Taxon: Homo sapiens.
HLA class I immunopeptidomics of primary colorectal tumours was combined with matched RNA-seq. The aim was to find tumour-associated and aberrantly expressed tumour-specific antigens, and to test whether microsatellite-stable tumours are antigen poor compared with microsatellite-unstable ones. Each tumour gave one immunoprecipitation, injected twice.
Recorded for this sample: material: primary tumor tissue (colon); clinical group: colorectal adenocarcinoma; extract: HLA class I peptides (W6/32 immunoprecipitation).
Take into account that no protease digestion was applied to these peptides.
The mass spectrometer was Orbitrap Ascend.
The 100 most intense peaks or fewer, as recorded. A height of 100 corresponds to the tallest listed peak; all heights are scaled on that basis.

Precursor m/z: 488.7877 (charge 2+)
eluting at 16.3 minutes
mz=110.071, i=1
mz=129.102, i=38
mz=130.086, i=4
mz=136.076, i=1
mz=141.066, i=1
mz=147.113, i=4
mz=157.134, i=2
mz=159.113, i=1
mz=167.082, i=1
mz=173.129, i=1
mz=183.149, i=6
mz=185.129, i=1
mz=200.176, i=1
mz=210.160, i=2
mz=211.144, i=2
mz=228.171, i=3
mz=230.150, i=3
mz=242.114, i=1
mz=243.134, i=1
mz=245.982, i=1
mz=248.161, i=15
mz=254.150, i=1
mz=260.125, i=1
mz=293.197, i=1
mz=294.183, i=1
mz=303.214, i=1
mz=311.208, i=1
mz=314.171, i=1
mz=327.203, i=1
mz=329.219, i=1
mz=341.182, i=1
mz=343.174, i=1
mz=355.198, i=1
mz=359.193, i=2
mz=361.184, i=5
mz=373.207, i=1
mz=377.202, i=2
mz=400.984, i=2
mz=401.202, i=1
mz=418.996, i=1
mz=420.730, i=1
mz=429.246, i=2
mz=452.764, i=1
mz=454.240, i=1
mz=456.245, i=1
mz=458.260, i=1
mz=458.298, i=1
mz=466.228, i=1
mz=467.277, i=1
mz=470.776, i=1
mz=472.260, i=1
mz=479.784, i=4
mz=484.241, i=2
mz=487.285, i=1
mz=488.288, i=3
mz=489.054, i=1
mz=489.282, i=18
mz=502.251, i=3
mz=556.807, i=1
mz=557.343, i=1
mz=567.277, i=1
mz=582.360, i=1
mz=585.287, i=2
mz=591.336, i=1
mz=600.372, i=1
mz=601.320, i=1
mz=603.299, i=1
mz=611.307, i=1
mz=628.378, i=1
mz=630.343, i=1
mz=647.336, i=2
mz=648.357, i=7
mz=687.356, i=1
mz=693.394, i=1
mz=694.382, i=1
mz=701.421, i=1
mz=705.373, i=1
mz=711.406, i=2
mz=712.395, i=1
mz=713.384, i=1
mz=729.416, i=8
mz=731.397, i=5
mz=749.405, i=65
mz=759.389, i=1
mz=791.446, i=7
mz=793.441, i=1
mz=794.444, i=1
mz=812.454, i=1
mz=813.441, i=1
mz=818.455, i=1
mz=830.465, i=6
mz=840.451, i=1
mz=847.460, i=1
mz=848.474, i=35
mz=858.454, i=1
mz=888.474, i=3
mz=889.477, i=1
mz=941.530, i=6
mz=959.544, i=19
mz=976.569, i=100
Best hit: KVTGTLETK [near certain]
Formula: C42H77N11O15; Precursor mass error: +0.8 ppm; Bond coverage: 7 of 8; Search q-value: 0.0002; From protein: Non-selective voltage-gated ion channel VDAC2 (VDAC2, P45880); Species: Homo sapiens; Neutral mass: 975.561 Da; Residues the ladder does not order: T5-L6
Assigned peaks:
129.10 → y1-H2O
130.09 → y1-NH3
147.11 → y1
200.18 → a2
210.16 → b2-H2O
211.14 → b2-NH3
228.17 → b2
230.15 → y2-H2O
242.11 → TGT-H2O internal
243.13 → LE internal
248.16 → y2
260.13 → TGT internal
311.21 → b3-H2O
329.22 → b3
359.19 → y3-H2O
373.21 → TGTL internal
377.20 → y3
401.20 → GTLE internal
479.78 → parent-H2O++
582.36 → b6-H2O
591.34 → y5
600.37 → b6
630.34 → y6-H2O
648.36 → y6
701.42 → a7
711.41 → b7-H2O
712.40 → b7-NH3
729.42 → b7
731.40 → y7-H2O
749.41 → y7
812.45 → b8-H2O
813.44 → b8-NH3
830.47 → b8
848.47 → y8
976.57 → parent
Probable co-eluting peptide: AIYAKPANK (2+, m/z 488.29): b2 185.13, y4 429.25, y5 557.34, y6 628.38, y7 791.45